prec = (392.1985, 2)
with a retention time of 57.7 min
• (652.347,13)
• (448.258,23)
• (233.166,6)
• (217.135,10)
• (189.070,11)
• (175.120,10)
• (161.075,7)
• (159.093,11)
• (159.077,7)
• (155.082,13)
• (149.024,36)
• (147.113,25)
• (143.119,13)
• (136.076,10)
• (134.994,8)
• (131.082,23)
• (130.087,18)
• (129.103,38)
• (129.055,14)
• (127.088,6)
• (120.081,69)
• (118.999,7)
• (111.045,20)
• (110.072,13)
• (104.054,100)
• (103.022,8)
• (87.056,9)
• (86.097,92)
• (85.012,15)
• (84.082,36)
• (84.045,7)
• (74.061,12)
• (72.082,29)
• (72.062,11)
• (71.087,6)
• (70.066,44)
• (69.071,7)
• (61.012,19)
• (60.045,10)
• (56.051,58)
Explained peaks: y1+ 147.113, y4+ 448.258, y6+ 652.347, b2+ 189.070, y1-H2O+ 129.103, y1-NH3+ 130.087, a2+ 161.075, immonium P 70.066, immonium K-NH3 84.082, immonium M 104.054, immonium F 120.081
Sequence: MGFGPFK, fairly high
Modified residues: none
Error: +5.0 ppm
Intensity explained: 44%
Bonds covered: 4 of 6
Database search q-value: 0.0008
Taxon: Kuenenia stuttgartiensis
Observed mass: 782.382 Da
Residues whose order the peaks leave open: G4-F6

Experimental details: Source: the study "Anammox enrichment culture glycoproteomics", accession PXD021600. The study's record names Candidatus Kuenenia stuttgartensis and Candidatus Brocadia sapporoensis. Conditions of this sample: material: enrichment culture biomass. The peptides result from digestion with trypsin. Setup: Q Exactive, HCD.